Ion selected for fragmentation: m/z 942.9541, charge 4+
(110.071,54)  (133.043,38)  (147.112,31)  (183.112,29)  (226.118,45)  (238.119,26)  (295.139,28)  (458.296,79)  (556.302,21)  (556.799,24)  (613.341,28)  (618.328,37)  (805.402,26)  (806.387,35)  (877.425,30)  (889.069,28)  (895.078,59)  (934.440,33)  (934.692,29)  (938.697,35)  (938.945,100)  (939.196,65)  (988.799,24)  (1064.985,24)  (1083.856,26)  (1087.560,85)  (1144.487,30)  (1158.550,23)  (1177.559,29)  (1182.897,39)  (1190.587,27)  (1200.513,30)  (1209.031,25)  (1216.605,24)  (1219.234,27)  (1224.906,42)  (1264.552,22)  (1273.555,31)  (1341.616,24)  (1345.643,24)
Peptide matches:
1) PQGPQQR[Methyl]PPLLQQC[Carbamidomethyl]C[Carbamidomethyl]NELHQEEPLC[Carbamidomethyl]VC[Carbamidomethyl]PTLK	0.20
2) PQGPQQRPPLLQQC[Carbamidomethyl]C[Carbamidomethyl]NE[Methyl]LHQEEPLC[Carbamidomethyl]VC[Carbamidomethyl]PTLK	0.15
3) something else	0.65
The site of the modification is ambiguous.
Identified fragments (top candidate):
  938.945 precursor-17(4+) iso1
  1087.560 y9
  458.296 y4
  939.196 precursor-17(4+) iso2
  110.071 Imm-H
  226.118 b2
  133.043 Imm-C(cam)
  618.328 y5
  938.697 precursor-17(4+)
  147.112 y1
  877.425 y7
  1341.616 b22(2+)
  1345.643 y11
  1216.605 y10

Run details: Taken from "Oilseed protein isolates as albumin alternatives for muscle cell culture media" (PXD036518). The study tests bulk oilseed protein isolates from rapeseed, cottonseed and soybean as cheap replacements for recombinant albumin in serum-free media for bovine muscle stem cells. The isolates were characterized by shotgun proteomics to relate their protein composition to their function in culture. Proteins were subjected to digestion with trypsin. The fragmentation method was HCD, and the measurements were made on Orbitrap Exploris 480.